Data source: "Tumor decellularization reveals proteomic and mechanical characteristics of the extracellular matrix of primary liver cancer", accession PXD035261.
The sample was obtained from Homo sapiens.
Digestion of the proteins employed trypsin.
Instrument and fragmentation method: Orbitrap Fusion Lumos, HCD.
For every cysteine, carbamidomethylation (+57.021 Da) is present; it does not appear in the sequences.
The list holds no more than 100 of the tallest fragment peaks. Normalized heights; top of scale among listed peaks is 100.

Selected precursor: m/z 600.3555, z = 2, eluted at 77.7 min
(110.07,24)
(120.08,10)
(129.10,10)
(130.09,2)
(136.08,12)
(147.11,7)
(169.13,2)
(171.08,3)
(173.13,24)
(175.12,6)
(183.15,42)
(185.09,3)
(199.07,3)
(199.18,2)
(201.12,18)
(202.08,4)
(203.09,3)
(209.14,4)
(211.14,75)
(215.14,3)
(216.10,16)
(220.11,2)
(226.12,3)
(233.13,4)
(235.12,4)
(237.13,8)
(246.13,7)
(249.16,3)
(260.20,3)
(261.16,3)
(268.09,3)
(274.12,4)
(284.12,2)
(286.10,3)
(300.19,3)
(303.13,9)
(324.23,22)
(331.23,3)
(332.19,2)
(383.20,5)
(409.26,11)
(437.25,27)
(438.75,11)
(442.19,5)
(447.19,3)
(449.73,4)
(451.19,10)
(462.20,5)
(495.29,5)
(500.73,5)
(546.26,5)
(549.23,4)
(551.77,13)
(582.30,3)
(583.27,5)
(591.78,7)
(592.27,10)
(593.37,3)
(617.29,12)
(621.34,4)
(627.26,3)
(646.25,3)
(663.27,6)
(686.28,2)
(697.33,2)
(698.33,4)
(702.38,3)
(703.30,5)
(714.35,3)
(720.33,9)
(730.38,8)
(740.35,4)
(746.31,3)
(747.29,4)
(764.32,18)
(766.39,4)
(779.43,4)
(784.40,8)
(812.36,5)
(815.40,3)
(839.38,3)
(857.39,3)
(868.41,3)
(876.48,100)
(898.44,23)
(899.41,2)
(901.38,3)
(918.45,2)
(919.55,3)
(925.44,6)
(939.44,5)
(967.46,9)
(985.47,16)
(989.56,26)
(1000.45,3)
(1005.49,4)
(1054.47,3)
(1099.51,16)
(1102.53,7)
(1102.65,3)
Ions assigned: 147.11 [y1 +K], 260.20 [y2 +I], 331.23 [y3 +A], 593.37 [y5 +YV], 779.43 [y7 +AD], 876.48 [y8 +P], 438.75 [y8++], 989.56 [y9 +I], 495.29 [y9++], 1102.65 [y10 +I], 211.14 [b2 +PI], 324.23 [b3 +I], 129.10 [y1-H2O], 130.09 [y1-NH3], 183.15 [a2], 284.12 [int PAD], 447.19 [int PADY], 546.26 [int PADYV], 617.29 [int PADYVA], 136.08 [immonium Y]
Candidate: PIIPADYVAIK
Reliability: 99%
Competing matches: -
Calculated mass: 1198.6962 Da; Precursor error: +0.2 ppm; Matched intensity: 41%; Cleavages seen: 8 of 10; Protein match: Carbamoyl-phosphate synthase [ammonia], mitochondrial (CPS1, P31327); Residues: 1299-1309; Termini: one end was not made by the enzyme; Stretches of unproven order: A5-D6, Y7-V8